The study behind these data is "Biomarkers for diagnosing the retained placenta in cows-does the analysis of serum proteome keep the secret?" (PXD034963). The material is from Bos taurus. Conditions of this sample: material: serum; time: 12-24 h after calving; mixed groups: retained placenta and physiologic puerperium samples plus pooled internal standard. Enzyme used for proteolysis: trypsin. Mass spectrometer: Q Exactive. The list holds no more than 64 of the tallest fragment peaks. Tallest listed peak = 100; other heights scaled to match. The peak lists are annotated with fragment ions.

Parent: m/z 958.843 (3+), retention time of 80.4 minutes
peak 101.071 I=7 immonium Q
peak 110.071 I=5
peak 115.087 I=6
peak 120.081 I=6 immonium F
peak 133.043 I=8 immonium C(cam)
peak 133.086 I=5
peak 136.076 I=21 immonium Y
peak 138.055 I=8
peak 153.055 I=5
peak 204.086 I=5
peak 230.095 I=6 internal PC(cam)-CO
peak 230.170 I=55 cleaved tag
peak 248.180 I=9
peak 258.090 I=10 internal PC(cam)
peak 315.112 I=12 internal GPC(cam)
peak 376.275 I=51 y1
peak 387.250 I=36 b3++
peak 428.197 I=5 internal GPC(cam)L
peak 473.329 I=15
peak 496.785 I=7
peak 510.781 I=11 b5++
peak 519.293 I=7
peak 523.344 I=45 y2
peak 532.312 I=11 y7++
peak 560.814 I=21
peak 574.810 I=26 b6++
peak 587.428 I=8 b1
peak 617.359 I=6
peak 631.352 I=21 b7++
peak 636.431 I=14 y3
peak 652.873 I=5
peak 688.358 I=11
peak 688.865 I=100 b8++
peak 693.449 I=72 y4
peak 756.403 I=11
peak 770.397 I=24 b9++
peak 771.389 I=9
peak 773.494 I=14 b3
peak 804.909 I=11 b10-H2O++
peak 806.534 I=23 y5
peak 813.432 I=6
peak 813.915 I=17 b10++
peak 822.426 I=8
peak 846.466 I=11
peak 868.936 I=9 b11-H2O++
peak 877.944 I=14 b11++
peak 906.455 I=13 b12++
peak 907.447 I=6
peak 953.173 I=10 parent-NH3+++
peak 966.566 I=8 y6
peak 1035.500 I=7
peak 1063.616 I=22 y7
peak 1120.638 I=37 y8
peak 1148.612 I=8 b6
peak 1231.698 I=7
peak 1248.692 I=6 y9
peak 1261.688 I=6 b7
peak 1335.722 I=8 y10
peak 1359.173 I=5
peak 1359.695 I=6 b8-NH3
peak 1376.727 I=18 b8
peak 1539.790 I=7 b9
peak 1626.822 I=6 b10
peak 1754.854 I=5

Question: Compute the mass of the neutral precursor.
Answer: Using (m/z − 1.00728) × 3, the mass is 2873.507 Da.

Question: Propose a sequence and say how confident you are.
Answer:
1) (tmt)-K(tmt)ADSC(cam)QLDYSQGPC(cam)LGLFK(tmt) (confidence 99%)

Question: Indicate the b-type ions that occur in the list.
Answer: b1, b3, b5, b6, b7, b8, b9, b10, b11 and b12.